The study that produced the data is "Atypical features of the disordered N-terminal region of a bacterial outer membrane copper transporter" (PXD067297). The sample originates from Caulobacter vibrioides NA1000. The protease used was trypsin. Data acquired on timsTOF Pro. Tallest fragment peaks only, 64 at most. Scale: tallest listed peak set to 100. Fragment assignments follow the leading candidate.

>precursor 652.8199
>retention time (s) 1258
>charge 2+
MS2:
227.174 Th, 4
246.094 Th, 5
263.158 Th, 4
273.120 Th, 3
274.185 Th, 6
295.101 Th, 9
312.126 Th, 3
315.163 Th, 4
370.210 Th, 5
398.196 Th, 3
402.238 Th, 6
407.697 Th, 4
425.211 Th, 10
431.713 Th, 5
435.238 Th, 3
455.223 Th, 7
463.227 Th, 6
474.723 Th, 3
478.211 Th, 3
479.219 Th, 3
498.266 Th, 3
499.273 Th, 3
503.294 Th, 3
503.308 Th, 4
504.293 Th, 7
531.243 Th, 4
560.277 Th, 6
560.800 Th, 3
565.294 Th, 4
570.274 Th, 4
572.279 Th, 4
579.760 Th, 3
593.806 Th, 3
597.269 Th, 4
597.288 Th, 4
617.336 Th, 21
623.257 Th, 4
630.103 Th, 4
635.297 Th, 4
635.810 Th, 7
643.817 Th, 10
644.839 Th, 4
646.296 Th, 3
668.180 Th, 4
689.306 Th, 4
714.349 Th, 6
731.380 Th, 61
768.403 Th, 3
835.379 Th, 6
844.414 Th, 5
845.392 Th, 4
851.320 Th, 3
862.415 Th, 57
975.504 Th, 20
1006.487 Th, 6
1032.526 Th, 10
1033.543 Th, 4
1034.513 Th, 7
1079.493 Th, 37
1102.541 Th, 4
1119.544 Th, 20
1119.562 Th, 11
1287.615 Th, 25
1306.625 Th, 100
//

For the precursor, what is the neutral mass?
Evaluating 2 × (m/z − 1.00728) gives 1303.625 Da.

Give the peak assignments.
273.120 [b3], 274.185 [y2], 312.126 [b4-H2O], 425.211 [b5-H2O], 431.713 [y7^2], 503.294 [y4], 560.277 [y10^2], 617.336 [y5], 643.817 [prec-H2O^2], 714.349 [y6-NH3], 731.380 [y6], 844.414 [y7-H2O], 845.392 [y7-NH3], 862.415 [y7], 975.504 [y8], 1032.526 [y9], 1102.541 [y10-NH3], 1119.562 [y10]

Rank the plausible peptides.
GQSGLMNNTQVR, confident